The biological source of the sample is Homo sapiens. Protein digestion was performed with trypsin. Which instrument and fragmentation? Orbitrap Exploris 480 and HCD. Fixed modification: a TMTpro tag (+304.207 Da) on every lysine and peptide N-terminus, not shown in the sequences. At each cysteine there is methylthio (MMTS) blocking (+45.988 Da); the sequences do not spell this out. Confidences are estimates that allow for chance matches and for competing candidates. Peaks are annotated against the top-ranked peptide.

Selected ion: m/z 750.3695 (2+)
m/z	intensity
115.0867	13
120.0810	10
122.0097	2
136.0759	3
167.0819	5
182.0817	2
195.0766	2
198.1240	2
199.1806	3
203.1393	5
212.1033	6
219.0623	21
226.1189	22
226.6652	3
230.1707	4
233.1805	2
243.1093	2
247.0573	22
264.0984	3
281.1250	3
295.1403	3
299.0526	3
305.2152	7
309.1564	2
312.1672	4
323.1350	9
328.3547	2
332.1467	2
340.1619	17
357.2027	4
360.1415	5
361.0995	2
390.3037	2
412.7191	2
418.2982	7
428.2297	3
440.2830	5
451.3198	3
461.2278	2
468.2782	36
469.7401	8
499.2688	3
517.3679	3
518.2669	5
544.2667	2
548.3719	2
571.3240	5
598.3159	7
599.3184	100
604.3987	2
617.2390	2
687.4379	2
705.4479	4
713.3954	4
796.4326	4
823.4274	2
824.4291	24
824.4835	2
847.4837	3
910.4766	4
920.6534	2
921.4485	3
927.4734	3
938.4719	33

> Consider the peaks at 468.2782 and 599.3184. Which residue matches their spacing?
The gap comes to 131.0402. The residue that fits is methionine (M), residue mass 131.0405.

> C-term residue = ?
That is alanine (A).

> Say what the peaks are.
m/z 203.1393: y2 +IA
m/z 468.2782: b1 +Y
m/z 599.3184: b2 +M
m/z 824.4291: b4 +PQ
m/z 938.4719: b5 +N
m/z 921.4485: b5-NH3
m/z 440.2830: a1
m/z 571.3240: a2
m/z 796.4326: a4
m/z 910.4766: a5
m/z 198.1240: internal-PQ-CO
m/z 212.1033: internal-NP
m/z 219.0623: internal-PC-CO
m/z 226.1189: internal-PQ
m/z 243.1093: internal-QN
m/z 247.0573: internal-PC
m/z 340.1619: internal-PQN
m/z 360.1415: internal-PCI
m/z 361.0995: internal-NPC
m/z 136.0759: immonium Y
m/z 305.2152: intact tag

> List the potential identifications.
1) YMPQNPCIIA: almost certain, 99%

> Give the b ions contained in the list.
b1, b2, b4 and b5.

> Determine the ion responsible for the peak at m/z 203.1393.
m/z 203.1393 is due to y2, that is, the last 2 residues (IA), charge 1+.